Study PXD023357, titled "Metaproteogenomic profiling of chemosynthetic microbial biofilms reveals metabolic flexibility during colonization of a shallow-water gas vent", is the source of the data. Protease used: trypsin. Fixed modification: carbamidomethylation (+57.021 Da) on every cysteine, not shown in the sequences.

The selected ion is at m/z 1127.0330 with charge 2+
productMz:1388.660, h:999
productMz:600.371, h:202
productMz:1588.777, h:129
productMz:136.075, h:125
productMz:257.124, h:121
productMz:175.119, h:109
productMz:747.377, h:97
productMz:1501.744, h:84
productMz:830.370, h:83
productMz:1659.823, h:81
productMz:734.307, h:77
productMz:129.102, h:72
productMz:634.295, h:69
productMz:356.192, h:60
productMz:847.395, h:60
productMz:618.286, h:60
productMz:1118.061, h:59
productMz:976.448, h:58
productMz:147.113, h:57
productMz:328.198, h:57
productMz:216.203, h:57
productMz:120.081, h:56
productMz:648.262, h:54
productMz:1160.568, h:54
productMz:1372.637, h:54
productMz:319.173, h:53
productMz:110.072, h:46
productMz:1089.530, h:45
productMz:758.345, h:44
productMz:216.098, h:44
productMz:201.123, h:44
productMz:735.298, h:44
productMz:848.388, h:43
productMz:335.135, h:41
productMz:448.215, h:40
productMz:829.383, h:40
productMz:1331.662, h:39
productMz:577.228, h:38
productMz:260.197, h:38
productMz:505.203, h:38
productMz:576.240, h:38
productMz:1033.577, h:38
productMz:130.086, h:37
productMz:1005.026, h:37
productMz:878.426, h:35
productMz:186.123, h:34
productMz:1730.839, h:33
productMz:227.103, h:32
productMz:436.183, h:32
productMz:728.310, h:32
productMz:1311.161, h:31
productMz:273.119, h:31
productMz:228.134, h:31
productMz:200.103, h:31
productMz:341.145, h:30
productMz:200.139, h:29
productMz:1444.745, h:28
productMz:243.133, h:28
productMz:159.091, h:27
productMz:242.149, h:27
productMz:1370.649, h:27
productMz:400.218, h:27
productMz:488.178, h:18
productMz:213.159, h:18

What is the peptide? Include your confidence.
YGNTSAASIPMAINDIWESGR 99%

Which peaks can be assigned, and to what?
ion	m/z
imm(Y)	136.075
imm(W)	159.091
y1	175.119
internal IN-28	200.139
internal SI	201.123
internal NT	216.098
internal IN	228.134
internal GNT	273.119
y3	319.173
b3	335.135
b4	436.183
y4	448.215
b5-18	505.203
b6-18	576.240
b6-17	577.228
y5	634.295
b7-17	648.262
b8-18	734.307
b8-17	735.298
y6	747.377
b9-18	847.395
y8	976.448
y9	1089.530
y10	1160.568
y12-18	1370.649
y12	1388.660
y13	1501.744
y14	1588.777
y15	1659.823
y16	1730.839

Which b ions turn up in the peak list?
b3 and b4.